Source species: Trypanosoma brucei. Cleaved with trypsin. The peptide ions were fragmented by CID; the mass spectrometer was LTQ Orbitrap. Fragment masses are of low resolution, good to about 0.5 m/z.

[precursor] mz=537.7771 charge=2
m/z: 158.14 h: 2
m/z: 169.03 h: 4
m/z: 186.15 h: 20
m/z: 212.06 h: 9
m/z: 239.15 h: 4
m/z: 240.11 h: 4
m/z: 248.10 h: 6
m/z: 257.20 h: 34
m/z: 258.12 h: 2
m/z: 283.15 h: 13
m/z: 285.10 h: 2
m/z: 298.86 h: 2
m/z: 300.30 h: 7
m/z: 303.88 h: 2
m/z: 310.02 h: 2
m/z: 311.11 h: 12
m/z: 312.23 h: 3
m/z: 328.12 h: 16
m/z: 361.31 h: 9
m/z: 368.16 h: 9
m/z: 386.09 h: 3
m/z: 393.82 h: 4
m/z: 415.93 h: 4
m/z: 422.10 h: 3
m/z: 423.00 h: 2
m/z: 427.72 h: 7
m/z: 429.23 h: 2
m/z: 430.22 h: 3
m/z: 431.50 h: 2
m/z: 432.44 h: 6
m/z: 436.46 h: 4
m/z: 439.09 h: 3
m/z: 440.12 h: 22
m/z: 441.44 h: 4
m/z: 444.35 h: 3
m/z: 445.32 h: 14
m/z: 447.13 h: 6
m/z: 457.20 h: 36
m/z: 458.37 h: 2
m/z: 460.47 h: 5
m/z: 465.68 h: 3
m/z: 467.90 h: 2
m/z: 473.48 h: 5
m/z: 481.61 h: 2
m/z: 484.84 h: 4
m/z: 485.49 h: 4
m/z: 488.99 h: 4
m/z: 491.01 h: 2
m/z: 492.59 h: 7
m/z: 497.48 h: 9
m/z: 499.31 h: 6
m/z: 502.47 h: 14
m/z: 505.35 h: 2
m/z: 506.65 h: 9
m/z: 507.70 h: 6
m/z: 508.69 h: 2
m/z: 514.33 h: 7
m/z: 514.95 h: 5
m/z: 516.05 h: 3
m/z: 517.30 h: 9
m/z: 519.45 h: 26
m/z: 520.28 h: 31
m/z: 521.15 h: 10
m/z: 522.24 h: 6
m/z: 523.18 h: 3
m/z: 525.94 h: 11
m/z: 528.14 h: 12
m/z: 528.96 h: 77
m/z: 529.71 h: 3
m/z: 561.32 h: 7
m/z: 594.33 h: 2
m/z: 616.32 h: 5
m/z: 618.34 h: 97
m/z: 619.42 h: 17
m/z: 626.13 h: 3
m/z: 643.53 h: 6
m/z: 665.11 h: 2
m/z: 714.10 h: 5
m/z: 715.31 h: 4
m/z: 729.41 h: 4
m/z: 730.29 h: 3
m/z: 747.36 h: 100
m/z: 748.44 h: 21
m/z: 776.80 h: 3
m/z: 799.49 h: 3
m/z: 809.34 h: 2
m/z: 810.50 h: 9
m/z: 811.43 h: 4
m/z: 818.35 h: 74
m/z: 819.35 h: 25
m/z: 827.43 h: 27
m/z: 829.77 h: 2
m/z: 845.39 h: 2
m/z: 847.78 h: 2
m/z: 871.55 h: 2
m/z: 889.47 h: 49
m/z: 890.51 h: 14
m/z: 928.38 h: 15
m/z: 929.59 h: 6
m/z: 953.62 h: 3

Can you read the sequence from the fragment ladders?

Precursor record: m/z 537.7771 | charge 2+ | neutral mass 1073.540 Da.

y series (read from the C-terminus; start 19.018, water plus a proton):
y2 248.10: +229.08 = possibly D + N, or K/Q + T (order not shown)
y3 361.31: +113.21 = L/I
y5 561.32: +200.01 = possibly A + E, or L/I + S, or T + V (order not shown)
y6 618.34: +57.02 = G
y7 747.36: +129.02 = E
y8 818.35: +70.99 = A
y9 889.47: +71.12 = A
From the last y ion to the whole peptide (MH+): 185.08 = possibly A + N, or G + K/Q (order not shown)

Starting from a proton (1.007), the b series reads from the N-terminus:
b2 186.15: +185.14 = possibly A + N, or G + K/Q (order not shown)
b3 257.20: +71.05 = A
b4 328.12: +70.92 = A
b5 457.20: +129.08 = E
b? 827.43: +370.23 = a gap that this step does not resolve
b? 928.38: +100.95 = T
Taking water and the last b ion from MH+ leaves 128.16 = K/Q

So far the sequence reads [gap 185.14]AAEG[gap 200.01]LT(K/Q), with masses in place of the unread parts. L = Leu or Ile.

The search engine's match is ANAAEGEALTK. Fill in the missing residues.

185.14: AN, 185.080 by calculation
200.01: EA, 200.080 by calculation
Whole peptide: calculated 1073.535 Da, measured 1073.540.

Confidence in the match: 99%
Matched peaks: {"747.36": "y7+", "618.34": "y6+", "528.96": "parent-H2O++", "818.35": "y8+", "889.47": "y9+", "457.20": "b5+", "257.20": "b3+", "827.43": "b9+", "819.35": "y8+ isotope", "440.12": "b5-NH3+", "748.44": "y7+ isotope", "186.15": "b2+", "619.42": "y6+ isotope", "328.12": "b4+", "928.38": "b10+", "502.47": "y10++", "890.51": "y9+ isotope", "445.32": "y9++", "311.11": "b4-NH3+", "361.31": "y3+", "561.32": "y5+", "248.10": "y2+", "239.15": "b3-H2O+", "729.41": "y7-H2O+", "169.03": "b2-NH3+", "158.14": "a2+", "809.34": "b9-H2O+", "871.55": "y9-H2O+", "458.37": "b5+ isotope"}